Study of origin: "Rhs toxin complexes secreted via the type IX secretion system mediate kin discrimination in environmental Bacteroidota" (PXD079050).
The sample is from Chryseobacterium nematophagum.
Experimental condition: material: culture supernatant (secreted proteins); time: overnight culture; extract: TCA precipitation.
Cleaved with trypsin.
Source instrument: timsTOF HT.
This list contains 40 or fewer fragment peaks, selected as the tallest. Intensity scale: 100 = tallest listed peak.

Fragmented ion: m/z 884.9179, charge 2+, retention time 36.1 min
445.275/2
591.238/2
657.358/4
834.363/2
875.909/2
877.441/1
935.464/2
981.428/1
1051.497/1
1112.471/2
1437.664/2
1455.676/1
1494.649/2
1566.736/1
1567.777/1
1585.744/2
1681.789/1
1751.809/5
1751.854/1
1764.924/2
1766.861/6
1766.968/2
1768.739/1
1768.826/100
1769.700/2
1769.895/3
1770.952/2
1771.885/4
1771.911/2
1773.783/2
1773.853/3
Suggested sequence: SPENYKDFMPDGLQK - 90%
PTMs: none; Calculated mass: 1767.8138 Da; Intensity explained: 76%; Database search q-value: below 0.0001; Protein: SRPBCC family protein (D1631_08195, A0A3M7TEG5); Taxon: Chryseobacterium nematophagum; Neutral mass: 1767.821 Da; Order not fixed by the main ion series: P2-E3, N4-Y5, K6-D7, P10-D11, G12-L13, Q14-K15
Peaks accounted for: 445.275 is y4, 591.238 is b5, 657.358 is y6, 834.363 is b7, 875.909 is p-H2O^2+, 935.464 is y8, 981.428 is b8, 1112.471 is b9, 1437.664 is y12-H2O, 1455.676 is y12, 1494.649 is b13, 1566.736 is y13-H2O, 1681.789 is y14, 1768.826 is p